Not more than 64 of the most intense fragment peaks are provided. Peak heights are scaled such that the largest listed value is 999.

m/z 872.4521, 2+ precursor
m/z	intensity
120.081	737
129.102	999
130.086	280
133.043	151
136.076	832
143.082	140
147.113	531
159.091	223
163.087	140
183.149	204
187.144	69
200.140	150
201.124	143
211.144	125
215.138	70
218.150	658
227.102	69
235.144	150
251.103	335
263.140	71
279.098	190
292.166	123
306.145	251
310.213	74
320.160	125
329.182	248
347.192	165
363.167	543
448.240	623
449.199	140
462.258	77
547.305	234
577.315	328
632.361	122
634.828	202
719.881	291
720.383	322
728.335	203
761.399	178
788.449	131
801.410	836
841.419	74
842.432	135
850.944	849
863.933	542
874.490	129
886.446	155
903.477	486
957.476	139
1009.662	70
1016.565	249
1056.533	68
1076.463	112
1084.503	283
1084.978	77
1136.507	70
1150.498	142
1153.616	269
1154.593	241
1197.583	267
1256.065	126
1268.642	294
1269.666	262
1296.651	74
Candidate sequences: {"[Carbamyl]-VYGIDHIDQLVTEAK": "probable"}
Modifications: carbamylation on the N-terminus | Molecular formula: C77H122N20O26 | Source protein: Protein-L-isoaspartate(D-aspartate) O-methyltransferase (NEMVEDRAFT_v1g203274, A7RWP0) | Location: 106-120 | Neutral mass: 1742.890 Da | Stretches of unproven order: none
Explained peaks: 129.102 [y1-H2O] | 130.086 [y1-NH3] | 136.076 [imm(Y)] | 143.082 [b1] | 147.113 [y1] | 200.140 [y2-H2O] | 201.124 [y2-NH3] | 218.150 [y2] | 306.145 [b2] | 329.182 [y3-H2O] | 347.192 [y3] | 363.167 [b3] | 448.240 [y4] | 449.199 [internal-YGID] | 547.305 [y5] | 577.315 [y10^2] | 634.828 [y11^2] | 719.881 [y13^2] | 720.383 [y13^2 13C] | 728.335 [b6] | 788.449 [y7] | 801.410 [y14^2] | 841.419 [b7] | 863.933 [precursor-NH3^2] | 886.446 [y8-NH3] | 903.477 [y8] | 1016.565 [y9] | 1084.503 [b9] | 1153.616 [y10] | 1197.583 [b10] | 1268.642 [y11] | 1296.651 [b11]

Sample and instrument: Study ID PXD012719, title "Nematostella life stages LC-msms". Origin (species): Nematostella vectensis. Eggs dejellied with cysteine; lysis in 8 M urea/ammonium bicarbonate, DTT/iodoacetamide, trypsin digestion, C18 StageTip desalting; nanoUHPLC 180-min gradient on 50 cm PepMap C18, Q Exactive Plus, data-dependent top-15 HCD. Peptides were generated by digestion with trypsin. Peptides were fragmented with HCD.